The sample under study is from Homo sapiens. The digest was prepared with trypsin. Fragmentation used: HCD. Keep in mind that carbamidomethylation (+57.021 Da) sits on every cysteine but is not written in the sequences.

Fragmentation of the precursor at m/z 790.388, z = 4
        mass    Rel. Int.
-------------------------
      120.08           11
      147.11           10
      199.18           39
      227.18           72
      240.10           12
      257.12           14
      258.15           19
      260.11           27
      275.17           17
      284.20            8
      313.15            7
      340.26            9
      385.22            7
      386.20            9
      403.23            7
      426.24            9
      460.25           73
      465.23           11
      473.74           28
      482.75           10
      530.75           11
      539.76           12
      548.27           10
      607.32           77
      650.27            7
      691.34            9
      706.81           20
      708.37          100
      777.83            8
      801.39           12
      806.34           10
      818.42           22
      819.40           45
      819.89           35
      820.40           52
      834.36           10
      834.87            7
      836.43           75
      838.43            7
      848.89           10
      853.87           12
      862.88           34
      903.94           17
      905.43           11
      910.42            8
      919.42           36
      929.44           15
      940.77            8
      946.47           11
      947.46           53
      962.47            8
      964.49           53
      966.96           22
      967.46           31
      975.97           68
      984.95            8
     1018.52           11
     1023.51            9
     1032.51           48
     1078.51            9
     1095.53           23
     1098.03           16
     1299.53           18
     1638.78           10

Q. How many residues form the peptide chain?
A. Number of residues: 29.

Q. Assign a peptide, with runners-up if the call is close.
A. LLIGPM(+15.99)QETASSHEQPASGLMQQTFGQQK (almost certain)

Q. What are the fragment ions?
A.
| m/z | ion |
|---|---|
| 147.11 | y1 |
| 275.17 | y2 |
| 403.23 | y3 |
| 460.25 | y4 |
| 607.32 | y5 |
| 708.37 | y6 |
| 836.43 | y7 |
| 964.49 | y8 |
| 482.75 | y8++ |
| 1095.53 | y9 |
| 548.27 | y9++ |
| 227.18 | b2 |
| 340.26 | b3 |
| 691.34 | b13++ |
| 1638.78 | b15 |
| 819.89 | b15++ |
| 903.94 | b17++ |
| 947.46 | b18++ |
| 975.97 | b19++ |
| 1032.51 | b20++ |
| 1098.03 | b21++ |
| 258.15 | y2-NH3 |
| 385.22 | y3-H2O |
| 386.20 | y3-NH3 |
| 818.42 | y7-H2O |
| 819.40 | y7-NH3 |
| 946.47 | y8-H2O |
| 473.74 | y8-H2O++ |
| 1078.51 | y9-NH3 |
| 539.76 | y9-NH3++ |
| 966.96 | b19-H2O++ |
| 967.46 | b19-NH3++ |
| 1023.51 | b20-H2O++ |
| 199.18 | a2 |
| 257.12 | internal QQ |
| 260.11 | internal MQ |
| 284.20 | internal LIG |
| 313.15 | internal PASG |
| 426.24 | internal PASGL |
| 120.08 | imm. F |
| 820.40 | b15++ M+1 |

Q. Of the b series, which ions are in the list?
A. b2, b3, b13, b15, b17, b18, b19, b20 and b21.

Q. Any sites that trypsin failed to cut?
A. It has none.